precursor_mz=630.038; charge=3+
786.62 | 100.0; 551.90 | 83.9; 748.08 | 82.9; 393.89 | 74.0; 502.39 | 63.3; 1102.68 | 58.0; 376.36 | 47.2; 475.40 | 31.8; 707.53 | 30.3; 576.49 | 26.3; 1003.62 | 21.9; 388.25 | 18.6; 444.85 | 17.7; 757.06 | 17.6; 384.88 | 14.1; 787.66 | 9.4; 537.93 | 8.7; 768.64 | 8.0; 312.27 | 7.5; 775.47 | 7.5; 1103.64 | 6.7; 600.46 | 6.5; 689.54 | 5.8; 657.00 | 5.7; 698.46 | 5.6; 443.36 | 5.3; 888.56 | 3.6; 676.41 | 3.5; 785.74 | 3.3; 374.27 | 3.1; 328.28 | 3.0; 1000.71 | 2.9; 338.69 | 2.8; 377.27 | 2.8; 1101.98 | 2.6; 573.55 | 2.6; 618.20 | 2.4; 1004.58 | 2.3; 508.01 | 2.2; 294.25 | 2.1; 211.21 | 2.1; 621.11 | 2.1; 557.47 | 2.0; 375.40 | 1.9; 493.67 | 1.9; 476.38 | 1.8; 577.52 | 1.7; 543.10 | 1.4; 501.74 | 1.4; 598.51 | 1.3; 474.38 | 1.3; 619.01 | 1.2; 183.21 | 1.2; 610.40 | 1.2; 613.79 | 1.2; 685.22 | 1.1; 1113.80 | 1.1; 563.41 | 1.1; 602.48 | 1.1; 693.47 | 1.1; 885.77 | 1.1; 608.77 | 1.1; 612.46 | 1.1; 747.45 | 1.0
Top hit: [+229.1629]-GM[+15.9949]NQVLDVPLTVK[+229.1629] (confident, 99%)
Modifications: a TMT 6/10/11-plex tag on the N-terminus, oxidation on M2 and a TMT 6/10/11-plex tag on K13
Chemical formula: C78[13C]8H148N18[15N]2O24S
Cleavages seen: 9 of 12
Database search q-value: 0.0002
From protein: tRNA-dihydrouridine(47) synthase [NAD(P)(+)]-like (DUS3L, Q96G46)
Location: 423-435
Neutral mass: 1887.092 Da
Peak identities: 376.36 y(1), 377.27 y(1) M+1, 384.88 y(5)-H2O²⁺, 388.25 b(5)²⁺, 393.89 y(5)²⁺, 443.36 y(6)²⁺, 444.85 b(6)²⁺, 475.40 y(2), 476.38 y(2) M+1, 502.39 b(7)²⁺, 551.90 b(8)²⁺, 576.49 y(3), 577.52 y(3) M+1, 600.46 b(9)²⁺, 657.00 b(10)²⁺, 676.41 b(4), 689.54 y(4), 698.46 b(11)-H2O²⁺, 707.53 b(11)²⁺, 748.08 b(12)-H2O²⁺, 757.06 b(12)²⁺, 768.64 y(5)-H2O, 775.47 b(5), 786.62 y(5), 787.66 y(5) M+1, 888.56 b(6), 1000.71 y(7), 1003.62 b(7), 1004.58 b(7) M+1, 1102.68 b(8), 1103.64 b(8) M+1, 1113.80 y(8)

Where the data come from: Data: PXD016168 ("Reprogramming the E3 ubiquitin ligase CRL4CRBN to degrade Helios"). Sample species: Homo sapiens. Sample conditions: run type: fraction series; strain: Jurkat; material: cells; health: T-cell acute lymphoblastic leukemia cell line; time: 4 hours; tmt channels: vehicle (DMSO) x3, ALV1 1 µM, ALV2 1 µM; fraction: 16. Enzymatic digestion was performed using trypsin. Measured on Orbitrap Fusion Lumos (CID). Fragments were measured at unit resolution, so match them within 0.5 m/z.